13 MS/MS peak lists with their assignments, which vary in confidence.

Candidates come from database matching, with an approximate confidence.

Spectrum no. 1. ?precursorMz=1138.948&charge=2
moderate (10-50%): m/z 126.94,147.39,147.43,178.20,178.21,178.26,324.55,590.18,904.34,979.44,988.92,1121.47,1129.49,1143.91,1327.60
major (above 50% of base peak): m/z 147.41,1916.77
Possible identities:
#1 TC[Carbamidomethyl]VPC[Carbamidomethyl]GC[Carbamidomethyl]DPTGSTSTSC[Carbamidomethyl]SASGK (60%)
Labelled peaks: y12 = 1129.49 | y14 = 1327.60 | y19 = 1916.77

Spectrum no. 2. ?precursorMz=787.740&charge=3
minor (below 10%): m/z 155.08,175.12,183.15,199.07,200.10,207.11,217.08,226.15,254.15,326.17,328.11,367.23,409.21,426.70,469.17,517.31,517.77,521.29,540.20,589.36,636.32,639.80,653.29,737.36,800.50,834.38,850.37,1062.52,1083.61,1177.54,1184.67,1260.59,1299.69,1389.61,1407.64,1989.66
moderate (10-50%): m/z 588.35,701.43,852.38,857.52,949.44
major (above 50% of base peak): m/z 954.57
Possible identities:
#1 AQIAHDTDPIDTEPGVLATLQR (99%)
PTMs: none
Theoretical neutral mass: 2360.1972 Da
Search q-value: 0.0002
Labelled peaks: y1 = 175.12 | y4 = 517.31 | y5 = 588.35 | y6 = 701.43 | y7 = 800.50 | y8 = 857.52 | y9 = 954.57 | y10 = 1083.61 | y11 = 1184.67 | y12 = 1299.69 | b2 = 200.10 | b5 = 521.29 | b6 = 636.32 | b7 = 737.36 | b8 = 852.38 | b8²⁺ = 426.70 | b9 = 949.44 | b10 = 1062.52 | b11 = 1177.54 | b12²⁺ = 639.80 | b13 = 1407.64 | b8-H2O = 834.38 | b12-H2O = 1260.59 | b13-H2O = 1389.61 | internal PG = 155.08 | internal DT-H2O = 199.07 | internal DT = 217.08 | internal PGV = 254.15 | internal DPI = 326.17 | internal PGVL = 367.23 | internal HDTD = 469.17

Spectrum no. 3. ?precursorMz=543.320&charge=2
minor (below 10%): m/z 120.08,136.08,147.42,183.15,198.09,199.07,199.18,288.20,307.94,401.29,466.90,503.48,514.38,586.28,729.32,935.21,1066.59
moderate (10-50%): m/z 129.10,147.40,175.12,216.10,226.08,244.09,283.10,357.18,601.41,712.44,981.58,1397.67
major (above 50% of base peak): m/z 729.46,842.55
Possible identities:
#1 NEIQSLLIR (99%)
PTMs: none
Theoretical neutral mass: 1084.6241 Da
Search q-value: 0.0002
Labelled peaks: y1 = 175.12 | y2 = 288.20 | y3 = 401.29 | y4 = 514.38 | y5 = 601.41 | y6 = 729.46 | y7 = 842.55 | b2 = 244.09 | b3 = 357.18 | y6-NH3 = 712.44 | b2-H2O = 226.08 | a2 = 216.10

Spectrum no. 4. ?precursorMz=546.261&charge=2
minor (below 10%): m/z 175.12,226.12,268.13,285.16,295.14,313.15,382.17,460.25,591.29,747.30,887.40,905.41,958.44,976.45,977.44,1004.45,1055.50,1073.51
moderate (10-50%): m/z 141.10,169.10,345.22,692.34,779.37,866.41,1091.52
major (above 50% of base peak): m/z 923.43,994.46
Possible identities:
#1 PAGSSTMDGLR (99%)
PTMs: none
Theoretical neutral mass: 1090.5077 Da
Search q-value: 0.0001
Labelled peaks: y1 = 175.12 | y3 = 345.22 | y4 = 460.25 | y5 = 591.29 | y6 = 692.34 | y7 = 779.37 | y8 = 866.41 | y9 = 923.43 | y10 = 994.46 | b2 = 169.10 | b3 = 226.12 | b4 = 313.15 | b8 = 747.30 | y9-H2O = 905.41 | y10-H2O = 976.45 | y10-NH3 = 977.44 | b4-H2O = 295.14 | b5-H2O = 382.17 | a2 = 141.10 | a4 = 285.16 | precursor = 1091.52

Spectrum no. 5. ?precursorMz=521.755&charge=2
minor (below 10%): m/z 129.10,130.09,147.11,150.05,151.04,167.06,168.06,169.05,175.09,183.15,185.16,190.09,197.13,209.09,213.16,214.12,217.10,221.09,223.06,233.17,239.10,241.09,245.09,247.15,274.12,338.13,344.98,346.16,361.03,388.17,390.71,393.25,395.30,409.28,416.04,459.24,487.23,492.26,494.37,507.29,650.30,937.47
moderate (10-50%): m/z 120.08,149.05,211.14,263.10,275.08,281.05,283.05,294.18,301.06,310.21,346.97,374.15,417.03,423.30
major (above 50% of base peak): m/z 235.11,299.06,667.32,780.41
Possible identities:
#1 DFIC[Carbamidomethyl]NVFK (99%)
PTMs: carbamidomethylation on C4
Theoretical neutral mass: 1041.4954 Da
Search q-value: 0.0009
Labelled peaks: y1 = 147.11 | y2 = 294.18 | y3 = 393.25 | y4 = 507.29 | y5 = 667.32 | y6 = 780.41 | y6²⁺ = 390.71 | b2 = 263.10 | y1-H2O = 129.10 | y1-NH3 = 130.09 | y5-NH3 = 650.30 | b2-H2O = 245.09 | a2 = 235.11 | internal NV = 214.12 | internal VF = 247.15 | internal IC[Carbamidomethyl] = 274.12 | internal C[Carbamidomethyl]N = 275.08 | internal C[Carbamidomethyl]NV = 374.15 | internal IC[Carbamidomethyl]N = 388.17 | internal IC[Carbamidomethyl]NV = 487.23 | Imm-F = 120.08

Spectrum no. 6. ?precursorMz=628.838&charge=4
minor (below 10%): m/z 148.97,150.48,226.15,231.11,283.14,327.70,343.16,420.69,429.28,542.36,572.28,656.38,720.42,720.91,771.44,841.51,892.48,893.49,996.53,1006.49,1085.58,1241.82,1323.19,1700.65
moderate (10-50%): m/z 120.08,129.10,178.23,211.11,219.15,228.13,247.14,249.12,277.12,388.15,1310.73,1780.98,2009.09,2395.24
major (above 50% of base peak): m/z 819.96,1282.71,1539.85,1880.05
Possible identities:
#1 VQEFEVENVKPKDEPTTLGPKK (90%)
PTMs: none
Theoretical neutral mass: 2511.3221 Da
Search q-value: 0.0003
Labelled peaks: y4 = 429.28 | y5 = 542.36 | y8 = 841.51 | y10 = 1085.58 | y12 = 1310.73 | y16 = 1780.98 | y17 = 1880.05 | y18 = 2009.09 | b2 = 228.13 | y1-H2O = 129.10 | y18-NH3²⁺ = 996.53 | y21-H2O = 2395.24 | b2-NH3 = 211.11 | internal KP = 226.15 | internal EF-CO = 249.12 | internal EF = 277.12 | internal VEN = 343.16 | Imm-F = 120.08

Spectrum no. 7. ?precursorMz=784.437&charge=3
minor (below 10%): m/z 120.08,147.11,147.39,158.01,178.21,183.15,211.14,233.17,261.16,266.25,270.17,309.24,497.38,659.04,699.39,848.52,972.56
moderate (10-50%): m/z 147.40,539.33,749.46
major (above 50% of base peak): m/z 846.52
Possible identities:
#1 FLESLLAQSSNTTLPPIPPLGR (60%)
Labelled peaks: y5 = 539.33 | y5²⁺ = 270.17 | y7 = 749.46 | y8 = 846.52 | b2 = 261.16 | y19-H2O²⁺ = 972.56 | a2 = 233.17 | internal LP-CO = 183.15 | internal LP = 211.14 | Imm-F = 120.08

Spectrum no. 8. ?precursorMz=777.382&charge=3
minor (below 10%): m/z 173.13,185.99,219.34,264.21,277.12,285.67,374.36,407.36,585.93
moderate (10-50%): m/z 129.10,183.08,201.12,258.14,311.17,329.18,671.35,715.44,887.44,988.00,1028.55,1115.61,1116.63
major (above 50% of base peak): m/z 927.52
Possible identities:
#1 EAGVTVGEEDDLSTPDEKLLGR (60%)
Labelled peaks: y6 = 715.44 | y8 = 927.52 | y10 = 1115.61 | y16²⁺ = 887.44 | b2-H2O = 183.08 | internal VT-CO = 173.13 | internal VT = 201.12 | internal EK = 258.14 | internal AGVT = 329.18

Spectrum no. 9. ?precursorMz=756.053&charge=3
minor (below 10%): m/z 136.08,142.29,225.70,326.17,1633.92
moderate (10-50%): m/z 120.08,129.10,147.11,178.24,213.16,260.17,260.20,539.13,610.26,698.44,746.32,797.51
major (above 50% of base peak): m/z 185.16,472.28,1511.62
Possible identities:
#1 IVYDNKC[Carbamidomethyl]EQDGFVLLPDLK (90%)
PTMs: carbamidomethylation on C7
Theoretical neutral mass: 2265.1351 Da
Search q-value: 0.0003
Labelled peaks: y1 = 147.11 | y2 = 260.20 | y4 = 472.28 | y6 = 698.44 | y7 = 797.51 | b2 = 213.16 | y1-H2O = 129.10 | a2 = 185.16 | internal LPD = 326.17 | Imm-F = 120.08 | Imm-Y = 136.08

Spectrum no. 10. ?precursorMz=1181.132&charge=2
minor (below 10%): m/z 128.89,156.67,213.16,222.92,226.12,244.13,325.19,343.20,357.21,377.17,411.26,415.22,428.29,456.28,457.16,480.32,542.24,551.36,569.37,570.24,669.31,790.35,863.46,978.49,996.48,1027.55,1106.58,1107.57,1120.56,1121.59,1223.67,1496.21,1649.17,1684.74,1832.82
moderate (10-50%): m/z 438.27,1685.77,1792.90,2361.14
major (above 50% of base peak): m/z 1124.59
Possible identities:
#1 AATVLLPEDDIVPPALNAALDDK (90%)
PTMs: none
Theoretical neutral mass: 2360.2475 Da
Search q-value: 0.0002
Labelled peaks: y3 = 377.17 | y10 = 1027.55 | y11 = 1124.59 | y12 = 1223.67 | y17 = 1792.90 | b3 = 244.13 | b4 = 343.20 | b5 = 456.28 | b6 = 569.37 | y11-H2O = 1106.58 | y11-NH3 = 1107.57 | b3-H2O = 226.12 | b4-H2O = 325.19 | b5-H2O = 438.27 | b6-H2O = 551.36 | a5 = 428.29 | internal VL = 213.16 | internal PEDD = 457.16 | internal PEDDI = 570.24 | internal PEDDIV = 669.31

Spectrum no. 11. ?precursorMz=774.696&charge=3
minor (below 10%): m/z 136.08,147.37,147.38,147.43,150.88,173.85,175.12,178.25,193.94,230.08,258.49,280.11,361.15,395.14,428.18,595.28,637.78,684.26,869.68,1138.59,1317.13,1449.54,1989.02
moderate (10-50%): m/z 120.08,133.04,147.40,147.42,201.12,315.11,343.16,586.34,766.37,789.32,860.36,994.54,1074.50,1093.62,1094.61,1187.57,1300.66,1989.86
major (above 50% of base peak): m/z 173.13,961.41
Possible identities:
#1 SLC[Carbamidomethyl]FSPDSQLLLTASDDGHMK (90%)
PTMs: carbamidomethylation on C3
Theoretical neutral mass: 2321.0668 Da
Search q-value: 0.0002
Labelled peaks: y7 = 789.32 | y8 = 860.36 | y9 = 961.41 | y10 = 1074.50 | y11 = 1187.57 | y12 = 1300.66 | b2 = 201.12 | b3 = 361.15 | a2 = 173.13 | internal C[Carbamidomethyl]FS = 395.14 | internal PDSQ = 428.18 | Imm-F = 120.08 | Imm-C(cam) = 133.04

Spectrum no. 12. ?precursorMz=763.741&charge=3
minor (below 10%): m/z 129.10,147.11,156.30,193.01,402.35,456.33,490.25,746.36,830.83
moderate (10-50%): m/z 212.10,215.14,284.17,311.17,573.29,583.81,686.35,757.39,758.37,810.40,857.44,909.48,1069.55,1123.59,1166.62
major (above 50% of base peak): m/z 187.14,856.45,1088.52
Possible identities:
#1 TITQEKPEPVPNVVADSTVHK (90%)
PTMs: none
Theoretical neutral mass: 2288.2012 Da
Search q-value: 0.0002
Labelled peaks: y1 = 147.11 | y2 = 284.17 | y6 = 686.35 | y7 = 757.39 | y8 = 856.45 | y10 = 1069.55 | y11 = 1166.62 | y11²⁺ = 583.81 | b2 = 215.14 | b5 = 573.29 | b10 = 1123.59 | y1-H2O = 129.10 | b8-H2O = 909.48 | a2 = 187.14 | internal PN = 212.10 | internal VPN = 311.17

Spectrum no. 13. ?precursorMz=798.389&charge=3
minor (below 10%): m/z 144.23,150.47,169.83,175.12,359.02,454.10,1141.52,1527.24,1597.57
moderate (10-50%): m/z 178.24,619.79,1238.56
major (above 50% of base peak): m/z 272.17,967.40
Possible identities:
#1 GALAGWWGALTAPPDDLQADDPR (60%)
Labelled peaks: y1 = 175.12 | y2 = 272.17 | y10 = 1141.52 | y11 = 1238.56 | y11²⁺ = 619.79

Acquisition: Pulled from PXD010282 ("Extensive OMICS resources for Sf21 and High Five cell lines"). The study covers Spodoptera frugiperda and Trichoplusia ni. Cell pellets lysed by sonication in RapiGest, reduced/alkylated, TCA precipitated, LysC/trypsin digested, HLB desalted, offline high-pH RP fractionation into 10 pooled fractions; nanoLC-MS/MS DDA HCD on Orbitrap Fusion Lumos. The protease used was trypsin. Processing: isotope clusters collapsed and converted to charge 1; other peaks left as measured.